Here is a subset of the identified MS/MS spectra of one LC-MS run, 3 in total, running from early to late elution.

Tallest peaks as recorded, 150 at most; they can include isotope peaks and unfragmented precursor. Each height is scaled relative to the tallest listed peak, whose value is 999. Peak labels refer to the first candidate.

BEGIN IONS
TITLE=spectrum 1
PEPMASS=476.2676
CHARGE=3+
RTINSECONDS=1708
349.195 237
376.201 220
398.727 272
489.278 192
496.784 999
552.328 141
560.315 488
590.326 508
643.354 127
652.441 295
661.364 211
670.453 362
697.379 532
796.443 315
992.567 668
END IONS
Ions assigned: 560.32 y6; 697.38 y7; 349.20 y7++; 796.44 y8; 398.73 y8++; 992.57 y10; 496.78 y10++
Matches: {"YGTIPVVHGTGGLR": "90%"}
Mods: none
Matched intensity: 63%
Neutral mass: 1425.781 Da

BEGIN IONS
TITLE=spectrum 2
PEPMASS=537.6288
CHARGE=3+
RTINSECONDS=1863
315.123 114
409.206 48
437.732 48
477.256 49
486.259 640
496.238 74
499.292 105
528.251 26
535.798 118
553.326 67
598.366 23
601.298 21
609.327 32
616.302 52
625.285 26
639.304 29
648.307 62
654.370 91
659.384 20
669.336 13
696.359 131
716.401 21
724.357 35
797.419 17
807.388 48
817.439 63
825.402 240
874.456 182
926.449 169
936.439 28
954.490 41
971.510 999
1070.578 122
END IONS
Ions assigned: 553.33 y4; 654.37 y5; 817.44 y6; 874.46 y7; 437.73 y7++; 971.51 y8; 486.26 y8++; 1070.58 y9; 535.80 y9++; 954.49 y8-NH3; 477.26 y8-H2O++; 669.34 int. PGYTHL
Matches: {"NEALIVPGYTHLQR": "90%"}
Mods: none
Matched intensity: 65%
Neutral mass: 1609.865 Da

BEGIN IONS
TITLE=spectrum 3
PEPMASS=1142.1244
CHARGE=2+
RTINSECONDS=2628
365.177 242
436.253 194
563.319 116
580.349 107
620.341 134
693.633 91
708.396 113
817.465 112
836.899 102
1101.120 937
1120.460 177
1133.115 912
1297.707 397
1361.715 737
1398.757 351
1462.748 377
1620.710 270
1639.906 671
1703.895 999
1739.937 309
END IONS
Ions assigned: 817.47 y7; 1361.72 y11; 1462.75 y12; 1703.90 y15; 580.35 b6; 708.40 b8; 1297.71 y11-CH4SO; 1398.76 y12-CH4SO; 1639.91 y15-CH4SO; 365.18 b4-NH3; 563.32 b6-NH3; 620.34 b7-NH3; 1133.12 prec-H2O++
Matches: {"QPVGVVGAITPWNFPLAM(ox)ITR": "90%"}
Mods: oxidation on M18
Matched intensity: 72%
Neutral mass: 2282.234 Da

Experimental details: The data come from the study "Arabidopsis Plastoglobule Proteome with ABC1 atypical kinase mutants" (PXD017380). Organism of origin: Arabidopsis thaliana. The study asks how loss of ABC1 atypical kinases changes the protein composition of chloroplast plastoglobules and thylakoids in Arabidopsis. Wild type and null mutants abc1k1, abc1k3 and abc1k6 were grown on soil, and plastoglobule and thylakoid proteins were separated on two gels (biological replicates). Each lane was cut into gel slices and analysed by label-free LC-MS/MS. Thylakoids pelleted from leaf homogenate; plastoglobules released by sonication and floated on sucrose, lyophilized; SDS-PAGE, lanes cut into 7 or 9 slices, in-gel trypsin digestion; label-free nano-LC-MS/MS on Q Exactive. Experimental condition: strain: Col-0; time: 2.5 weeks growth; medium: soil, 16 hour photoperiod. The digest was prepared with trypsin. Measurements were performed with Q Exactive as the instrument.